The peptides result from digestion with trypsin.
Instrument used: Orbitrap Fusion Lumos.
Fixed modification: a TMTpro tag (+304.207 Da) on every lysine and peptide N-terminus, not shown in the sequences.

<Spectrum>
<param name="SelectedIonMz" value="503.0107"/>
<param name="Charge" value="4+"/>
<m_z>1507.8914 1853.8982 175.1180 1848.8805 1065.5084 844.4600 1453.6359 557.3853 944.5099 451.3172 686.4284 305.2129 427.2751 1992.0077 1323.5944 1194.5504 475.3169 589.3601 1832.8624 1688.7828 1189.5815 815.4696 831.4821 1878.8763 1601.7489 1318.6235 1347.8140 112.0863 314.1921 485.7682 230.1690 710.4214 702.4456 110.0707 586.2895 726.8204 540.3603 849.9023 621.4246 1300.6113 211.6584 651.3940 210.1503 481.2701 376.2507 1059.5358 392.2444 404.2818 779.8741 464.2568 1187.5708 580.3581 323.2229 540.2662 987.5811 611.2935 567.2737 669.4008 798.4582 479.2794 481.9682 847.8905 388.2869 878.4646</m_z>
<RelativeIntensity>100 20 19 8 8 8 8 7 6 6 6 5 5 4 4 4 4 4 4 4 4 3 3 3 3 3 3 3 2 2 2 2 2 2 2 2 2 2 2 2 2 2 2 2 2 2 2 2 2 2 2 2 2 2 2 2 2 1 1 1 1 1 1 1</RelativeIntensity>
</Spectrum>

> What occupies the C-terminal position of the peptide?
Arginine, written R.

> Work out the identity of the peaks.
112.0863  imm. R-NH3
175.1180  y1
305.2129  tag ion
314.1921  y2-NH3
392.2444  b1
427.2751  y3-NH3
479.2794  b2
540.3603  y4-NH3
557.3853  y4
669.4008  y5-NH3
686.4284  y5
726.8204  b10^2+
815.4696  y6
944.5099  y7
1059.5358  y8
1065.5084  b7
1194.5504  b8
1323.5944  b9

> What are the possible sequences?
1) SSGREEDEEELLRR | near certain

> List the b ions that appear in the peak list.
b1, b2, b7, b8, b9 and b10.

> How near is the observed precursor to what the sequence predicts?
Theory gives m/z 503.0109; the error is then -0.5 ppm.

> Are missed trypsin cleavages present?
The enzyme failed to cut after R4 and R13, giving a count of 2.